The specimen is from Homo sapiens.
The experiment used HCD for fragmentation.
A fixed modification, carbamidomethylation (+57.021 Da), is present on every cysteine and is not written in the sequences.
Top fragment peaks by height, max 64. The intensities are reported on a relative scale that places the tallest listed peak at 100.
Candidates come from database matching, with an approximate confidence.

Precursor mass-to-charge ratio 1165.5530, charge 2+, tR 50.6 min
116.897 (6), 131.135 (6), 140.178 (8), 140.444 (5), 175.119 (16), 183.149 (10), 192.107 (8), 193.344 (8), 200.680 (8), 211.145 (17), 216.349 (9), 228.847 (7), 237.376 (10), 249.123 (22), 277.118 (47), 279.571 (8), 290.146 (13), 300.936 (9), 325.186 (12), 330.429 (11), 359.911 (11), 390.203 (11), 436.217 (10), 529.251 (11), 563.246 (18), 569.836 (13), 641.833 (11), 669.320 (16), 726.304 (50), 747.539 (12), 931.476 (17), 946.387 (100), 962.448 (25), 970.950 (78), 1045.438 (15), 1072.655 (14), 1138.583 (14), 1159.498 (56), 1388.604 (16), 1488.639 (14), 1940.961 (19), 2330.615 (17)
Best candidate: EFIPLNQTDINVGYYTGDDR (confidence 0.99)
Molecular formula: C103H152N26O36
Calculated mass: 2329.0863 Da
Precursor error: +2.2 ppm
Cleavages seen: 8 of 19
Protein match: G protein-activated inward rectifier potassium channel 2 (KCNJ6, P48051)
Precursor neutral mass: 2329.091 Da
Order not fixed by the main ion series: E1-F2, P4-I10, N11-V12, G13-Y14, T16-D18
Peak assignments:
175.119 → y1
183.149 → internal IP-CO
211.145 → internal IP
249.123 → a2
277.118 → b2
290.146 → y2
325.186 → internal PLN
390.203 → b3
563.246 → y5
669.320 → internal PLNQTD
726.304 → y6
946.387 → y8
962.448 → y17-NH3++
970.950 → y17++
1159.498 → y10